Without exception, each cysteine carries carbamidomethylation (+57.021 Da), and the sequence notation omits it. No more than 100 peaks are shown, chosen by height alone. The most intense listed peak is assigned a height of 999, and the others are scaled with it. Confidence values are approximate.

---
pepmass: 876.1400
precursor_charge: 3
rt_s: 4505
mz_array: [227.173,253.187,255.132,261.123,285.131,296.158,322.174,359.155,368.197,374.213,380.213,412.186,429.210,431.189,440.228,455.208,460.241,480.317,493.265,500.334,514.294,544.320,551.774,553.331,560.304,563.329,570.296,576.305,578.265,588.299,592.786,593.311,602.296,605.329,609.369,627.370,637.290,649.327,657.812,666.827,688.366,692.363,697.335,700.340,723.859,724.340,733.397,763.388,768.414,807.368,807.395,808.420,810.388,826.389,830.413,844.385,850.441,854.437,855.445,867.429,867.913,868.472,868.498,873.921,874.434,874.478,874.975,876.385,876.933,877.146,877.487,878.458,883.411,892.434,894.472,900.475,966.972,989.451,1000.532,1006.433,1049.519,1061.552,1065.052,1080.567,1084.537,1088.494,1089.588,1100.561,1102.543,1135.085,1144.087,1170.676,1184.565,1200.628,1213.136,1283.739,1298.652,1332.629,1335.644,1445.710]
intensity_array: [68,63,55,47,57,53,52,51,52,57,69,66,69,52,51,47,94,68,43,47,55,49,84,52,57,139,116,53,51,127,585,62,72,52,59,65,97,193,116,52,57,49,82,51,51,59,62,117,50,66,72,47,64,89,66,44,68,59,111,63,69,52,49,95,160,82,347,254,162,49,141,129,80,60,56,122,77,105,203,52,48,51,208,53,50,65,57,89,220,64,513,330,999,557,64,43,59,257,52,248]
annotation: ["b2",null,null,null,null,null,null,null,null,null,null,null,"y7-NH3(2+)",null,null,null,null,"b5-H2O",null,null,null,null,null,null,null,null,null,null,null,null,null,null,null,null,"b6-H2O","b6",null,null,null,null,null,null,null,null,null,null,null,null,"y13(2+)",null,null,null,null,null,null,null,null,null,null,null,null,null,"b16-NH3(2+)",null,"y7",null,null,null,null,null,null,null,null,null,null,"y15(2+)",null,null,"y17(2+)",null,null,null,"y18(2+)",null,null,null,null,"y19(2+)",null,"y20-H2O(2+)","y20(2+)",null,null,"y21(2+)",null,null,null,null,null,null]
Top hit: LIISAESITYGLQLLHEIQNENK
Confidence: good, 90%
Calculated mass: 2625.4014 Da | Mass error: -1.2 ppm | Order not fixed by the main ion series: S7-I8, T9-Y10, G11-H16, E17-K23
Probably mixed in: YPIGVASEGDITELPGFEFFPDTK/3 at m/z 877.10, with b2 at 261.123 | y4 at 460.241 | b7 at 688.366 | b11 at 1102.543 | y10 at 1184.565 | b13 at 1332.629

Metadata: Sample origin: Arabidopsis thaliana. The sample: extract: IgG bead affinity purification, in-gel tryptic digest. The sample was digested using trypsin. Acquisition instrument: maXis.